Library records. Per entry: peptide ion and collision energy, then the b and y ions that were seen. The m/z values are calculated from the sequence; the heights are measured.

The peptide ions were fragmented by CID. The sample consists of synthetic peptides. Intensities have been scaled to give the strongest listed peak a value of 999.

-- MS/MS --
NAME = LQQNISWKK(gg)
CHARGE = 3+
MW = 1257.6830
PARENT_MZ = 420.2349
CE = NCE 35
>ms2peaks
573.3067 | 999 <y8^2>
662.3621 | 450 <y4>
509.2774 | 440 <y7^2>
575.3300 | 350 <y3>
484.2514 | 330 <b4>
242.1499 | 210 <b2>
331.6847 | 180 <y4^2>
597.3355 | 180 <b5>
389.2507 | 90 <y2>
261.1557 | 50 <y1>
288.1686 | 50 <y3^2>
370.2085 | 40 <b3>
388.2267 | 40 <y5^2>
131.0815 | 20 <y1^2>
684.3675 | 20 <b6>
445.2481 | 10 <y6^2>

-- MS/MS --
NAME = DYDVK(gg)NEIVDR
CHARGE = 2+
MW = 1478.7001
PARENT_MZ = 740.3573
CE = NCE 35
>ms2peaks
682.8439 | 999 <y10^2>
987.5218 | 789 <y7>
601.3122 | 569 <y9^2>
543.7988 | 559 <y8^2>
394.1245 | 480 <b3>
389.2143 | 330 <y3>
502.2984 | 320 <y4>
745.3839 | 230 <y6>
494.2645 | 210 <y7^2>
631.3409 | 190 <y5>
290.1459 | 170 <y2>
1091.5004 | 160 <b8>
1190.5688 | 160 <b9>
493.1929 | 140 <b4>
1086.5902 | 110 <y8>
1201.6172 | 100 <y9>
978.4163 | 90 <b7>
1305.5957 | 90 <b10>
279.0975 | 80 <b2>
849.3737 | 40 <b6>
546.2538 | 30 <b8^2>
595.7880 | 20 <b9^2>
368.1690 | 10 <b5^2>
373.1956 | 10 <y6^2>
425.1905 | 10 <b6^2>

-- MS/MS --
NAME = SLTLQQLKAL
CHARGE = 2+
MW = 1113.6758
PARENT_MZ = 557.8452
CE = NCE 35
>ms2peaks
492.2979 | 999 <b9^2>
912.5513 | 599 <b8>
784.4564 | 440 <b7>
203.1390 | 310 <y2>
331.2340 | 290 <y3>
456.7793 | 290 <b8^2>
983.5884 | 290 <b9>
444.3181 | 240 <y4>
914.5670 | 240 <y8>
457.7871 | 150 <y8^2>
543.3137 | 150 <b5>
700.4352 | 140 <y6>
572.3766 | 90 <y5>
302.1711 | 80 <b3>
671.3723 | 80 <b6>
813.5193 | 80 <y7>
201.1234 | 70 <b2>
415.2551 | 50 <b4>
514.3292 | 40 <y9^2>

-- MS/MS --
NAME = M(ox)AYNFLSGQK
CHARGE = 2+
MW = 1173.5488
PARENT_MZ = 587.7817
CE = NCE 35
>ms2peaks
956.4836 | 999 <y8>
793.4203 | 899 <y7>
419.2249 | 669 <y4>
382.1431 | 470 <b3>
679.3774 | 430 <y6>
532.3090 | 350 <y5>
219.0798 | 270 <b2>
756.3385 | 250 <b6>
643.2545 | 220 <b5>
332.1928 | 200 <y3>
1028.4506 | 180 <b9>
496.1860 | 170 <b4>
1027.5208 | 110 <y9>
478.7455 | 80 <y8^2>
843.3705 | 70 <b7>
275.1714 | 20 <y2>
514.2640 | 20 <y9^2>
900.3920 | 20 <b8>

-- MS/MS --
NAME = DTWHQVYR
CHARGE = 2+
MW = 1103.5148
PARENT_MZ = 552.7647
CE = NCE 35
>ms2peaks
444.7274 | 999 <y6^2>
702.3682 | 999 <y5>
565.3093 | 839 <y4>
495.2512 | 799 <y7^2>
351.6877 | 519 <y5^2>
540.2201 | 440 <b4>
437.2507 | 360 <y3>
338.1823 | 280 <y2>
668.2787 | 200 <b5>
767.3471 | 200 <b6>
888.4475 | 200 <y6>
930.4105 | 160 <b7>
175.1190 | 80 <y1>

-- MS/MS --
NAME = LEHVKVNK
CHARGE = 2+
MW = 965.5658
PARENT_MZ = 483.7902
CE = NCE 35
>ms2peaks
362.7269 | 999 <y6^2>
353.7159 | 569 <b6^2>
724.4464 | 260 <y6>
380.1928 | 220 <b3>
587.3875 | 210 <y5>
706.4246 | 140 <b6>
820.4676 | 130 <b7>
243.1339 | 120 <b2>
427.2481 | 100 <y7^2>
360.2242 | 70 <y3>
261.1557 | 50 <y2>
607.3562 | 50 <b5>
410.7374 | 30 <b7^2>
147.1128 | 20 <y1>
479.2613 | 20 <b4>
488.3191 | 10 <y4>
853.4890 | 10 <y7>